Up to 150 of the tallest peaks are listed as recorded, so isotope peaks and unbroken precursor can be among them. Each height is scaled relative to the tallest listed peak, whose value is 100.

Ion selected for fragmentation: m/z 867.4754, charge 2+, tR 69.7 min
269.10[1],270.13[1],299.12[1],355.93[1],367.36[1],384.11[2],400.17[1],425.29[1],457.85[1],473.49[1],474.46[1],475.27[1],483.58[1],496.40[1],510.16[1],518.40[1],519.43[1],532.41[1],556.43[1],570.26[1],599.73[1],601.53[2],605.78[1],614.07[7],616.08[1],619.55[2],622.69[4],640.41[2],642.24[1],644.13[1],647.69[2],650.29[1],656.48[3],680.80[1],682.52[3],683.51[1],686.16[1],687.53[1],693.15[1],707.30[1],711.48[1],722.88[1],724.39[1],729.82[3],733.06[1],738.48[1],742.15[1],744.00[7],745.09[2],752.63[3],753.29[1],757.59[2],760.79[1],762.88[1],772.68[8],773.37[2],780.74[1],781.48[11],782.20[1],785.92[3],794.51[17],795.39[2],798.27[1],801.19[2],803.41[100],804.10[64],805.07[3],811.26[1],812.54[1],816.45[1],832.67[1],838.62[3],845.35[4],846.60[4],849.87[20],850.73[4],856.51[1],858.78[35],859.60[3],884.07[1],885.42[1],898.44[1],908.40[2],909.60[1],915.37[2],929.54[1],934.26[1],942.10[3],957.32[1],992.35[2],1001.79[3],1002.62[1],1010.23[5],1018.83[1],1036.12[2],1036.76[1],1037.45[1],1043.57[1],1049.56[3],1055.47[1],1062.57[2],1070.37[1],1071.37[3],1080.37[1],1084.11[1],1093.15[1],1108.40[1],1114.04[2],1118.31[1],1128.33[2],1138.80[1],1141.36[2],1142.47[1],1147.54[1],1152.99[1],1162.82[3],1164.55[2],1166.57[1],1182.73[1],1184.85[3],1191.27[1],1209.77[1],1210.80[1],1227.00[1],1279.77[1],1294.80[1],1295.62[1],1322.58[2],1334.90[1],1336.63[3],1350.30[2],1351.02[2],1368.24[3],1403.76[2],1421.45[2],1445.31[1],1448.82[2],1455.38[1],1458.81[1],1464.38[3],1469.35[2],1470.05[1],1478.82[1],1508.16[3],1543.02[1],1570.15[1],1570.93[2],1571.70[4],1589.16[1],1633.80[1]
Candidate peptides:
1. LRNWQWWRLFTK, 99%
Monoisotopic mass: 1732.9314 Da
Mass error: +2.8 ppm
Explained intensity: 11%
Backbone bonds with an ion: 2 of 11
Order taken from the database: L1-N3, W4-T11
What each peak is: b3 = 384.11 | b11²⁺ = 794.51 | prec-H2O²⁺ = 858.78

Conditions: In terms of species, the sample is from Homo sapiens. Experimental condition: material: cultured cells; health: colorectal cancer; mixed cell lines: SW480 (non-metastatic) and SW620 (metastatic). The protease used was trypsin. Tandem mass spectra were obtained on LTQ Orbitrap Velos. Expect fragment mass errors of up to 0.5 m/z.